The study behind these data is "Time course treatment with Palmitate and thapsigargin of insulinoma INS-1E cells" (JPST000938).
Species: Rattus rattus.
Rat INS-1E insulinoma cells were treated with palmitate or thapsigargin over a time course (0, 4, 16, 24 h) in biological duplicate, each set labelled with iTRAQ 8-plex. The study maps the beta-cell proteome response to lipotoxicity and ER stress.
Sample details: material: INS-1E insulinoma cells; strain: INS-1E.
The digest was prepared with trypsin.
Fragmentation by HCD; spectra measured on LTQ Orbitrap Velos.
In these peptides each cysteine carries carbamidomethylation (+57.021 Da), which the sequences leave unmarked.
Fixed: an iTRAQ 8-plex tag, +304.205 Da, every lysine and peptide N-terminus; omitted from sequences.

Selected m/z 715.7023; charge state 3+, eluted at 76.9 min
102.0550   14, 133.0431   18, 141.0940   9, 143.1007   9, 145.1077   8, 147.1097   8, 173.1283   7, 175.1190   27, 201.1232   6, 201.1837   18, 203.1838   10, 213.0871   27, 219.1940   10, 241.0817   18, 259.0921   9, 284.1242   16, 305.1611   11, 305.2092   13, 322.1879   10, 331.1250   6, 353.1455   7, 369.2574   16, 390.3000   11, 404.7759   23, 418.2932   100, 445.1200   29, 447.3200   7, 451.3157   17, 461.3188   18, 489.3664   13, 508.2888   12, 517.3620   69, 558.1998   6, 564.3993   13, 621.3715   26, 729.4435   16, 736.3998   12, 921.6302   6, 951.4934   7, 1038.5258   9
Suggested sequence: LVPDACFSSQDLSVFR, very strong, 99%
PTMs: only the fixed ones; Elemental formula: C88[13C]7H149N24[15N]O29S; Theoretical neutral mass: 2144.0879 Da; Precursor mass error: -1.3 ppm; Share of listed intensity explained: 62%; Bonds covered: 10 of 15; From protein: Phosphoinositide-3-kinase adaptor protein 1 (Pik3ap1, F1M784); Residues: 47-62; Precursor neutral mass: 2144.085 Da
Interpreted peaks: 133.0431 (C(cam) immonium) | 173.1283 (internal-LS-CO) | 175.1190 (y1+) | 201.1232 (internal-LS) | 213.0871 (internal-PD) | 284.1242 (internal-PDA) | 305.1611 (y2-NH3+) | 305.2092 (tag ion) | 322.1879 (y2+) | 331.1250 (internal-SQD) | 390.3000 (a1+) | 418.2932 (b1+) | 489.3664 (a2+) | 508.2888 (y4+) | 517.3620 (b2+) | 621.3715 (y5+) | 729.4435 (b4+) | 736.3998 (y6+) | 951.4934 (y8+) | 1038.5258 (y9+)